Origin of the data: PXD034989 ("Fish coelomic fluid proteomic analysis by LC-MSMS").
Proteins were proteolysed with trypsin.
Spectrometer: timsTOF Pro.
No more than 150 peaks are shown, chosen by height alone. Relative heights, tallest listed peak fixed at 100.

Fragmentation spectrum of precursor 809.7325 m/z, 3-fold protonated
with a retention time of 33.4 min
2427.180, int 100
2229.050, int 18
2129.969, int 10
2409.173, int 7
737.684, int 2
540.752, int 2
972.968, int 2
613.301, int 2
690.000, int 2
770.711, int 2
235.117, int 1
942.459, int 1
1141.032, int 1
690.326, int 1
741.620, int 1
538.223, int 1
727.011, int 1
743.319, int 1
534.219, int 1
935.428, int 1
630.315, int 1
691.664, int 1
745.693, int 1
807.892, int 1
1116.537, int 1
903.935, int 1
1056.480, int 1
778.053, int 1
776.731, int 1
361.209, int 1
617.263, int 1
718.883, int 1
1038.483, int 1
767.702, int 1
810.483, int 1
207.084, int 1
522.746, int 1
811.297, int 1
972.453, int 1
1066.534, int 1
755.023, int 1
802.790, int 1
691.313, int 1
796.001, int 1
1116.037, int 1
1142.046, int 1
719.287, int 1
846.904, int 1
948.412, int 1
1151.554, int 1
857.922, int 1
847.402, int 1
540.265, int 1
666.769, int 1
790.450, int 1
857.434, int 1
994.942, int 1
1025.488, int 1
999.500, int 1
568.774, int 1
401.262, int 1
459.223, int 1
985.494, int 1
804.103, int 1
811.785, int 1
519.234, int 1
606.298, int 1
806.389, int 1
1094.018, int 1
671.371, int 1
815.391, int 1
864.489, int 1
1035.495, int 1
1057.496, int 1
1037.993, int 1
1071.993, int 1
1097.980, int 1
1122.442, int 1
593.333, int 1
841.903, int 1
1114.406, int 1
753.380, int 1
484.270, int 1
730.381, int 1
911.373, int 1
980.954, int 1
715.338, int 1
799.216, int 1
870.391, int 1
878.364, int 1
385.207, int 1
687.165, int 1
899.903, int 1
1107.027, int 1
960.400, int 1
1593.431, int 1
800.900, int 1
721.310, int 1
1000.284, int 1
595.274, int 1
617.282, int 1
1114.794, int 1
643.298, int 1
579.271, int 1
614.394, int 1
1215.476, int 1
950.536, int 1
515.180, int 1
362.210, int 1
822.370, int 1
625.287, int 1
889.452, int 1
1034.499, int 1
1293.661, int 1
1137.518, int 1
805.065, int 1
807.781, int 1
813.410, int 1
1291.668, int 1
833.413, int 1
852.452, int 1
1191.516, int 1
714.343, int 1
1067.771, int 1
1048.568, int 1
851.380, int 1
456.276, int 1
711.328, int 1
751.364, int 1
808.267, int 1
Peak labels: precursor = 2427.180, y20 = 2229.050, y19 = 2129.969, y5 = 613.301, y8 = 942.459, b21++ = 1141.032, y12++ = 690.326, b15++ = 807.892, y16++ = 903.935, y19-H2O++ = 1056.480, y3 = 361.209, y17++ = 972.453, y15++ = 846.904, y15++ isotope = 847.402, y9++ = 540.265, b16++ = 857.434, b19-NH3++ = 1025.488, y10++ = 568.774, b5 = 484.270, int VVGE = 385.207, y5-H2O = 595.274, y3 isotope = 362.210, y7 = 813.410, b12 = 1291.668, y6 = 714.343, b10 = 1048.568
Proposed sequence: VVVGEHNTLVNEGHEVTHDVDK (prob. 90%)
Modified residues: none
Mass error: -2.9 ppm
Intensity explained: 64%
Backbone bonds with an ion: 14 of 21
Order not shown by the fragments: G4-E5, T8-V10, N11-E12, H18-D19, V20-D21